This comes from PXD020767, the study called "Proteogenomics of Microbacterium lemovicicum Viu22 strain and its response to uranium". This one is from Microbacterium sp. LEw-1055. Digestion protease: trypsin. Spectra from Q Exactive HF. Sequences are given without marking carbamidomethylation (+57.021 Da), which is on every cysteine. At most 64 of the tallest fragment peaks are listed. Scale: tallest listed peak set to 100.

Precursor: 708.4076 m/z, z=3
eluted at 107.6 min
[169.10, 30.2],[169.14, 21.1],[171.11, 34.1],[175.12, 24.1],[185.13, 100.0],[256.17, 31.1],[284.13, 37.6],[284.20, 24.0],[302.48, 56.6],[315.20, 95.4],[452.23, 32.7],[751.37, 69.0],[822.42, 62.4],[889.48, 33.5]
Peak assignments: [(315.20, "y(3)"), (889.48, "y(9)"), (185.13, "b(2)"), (256.17, "b(3)"), (284.20, "internal LGI")]
Suggested sequence: LAALGIDLPVVATPAGSYVPAK [about even, 60%]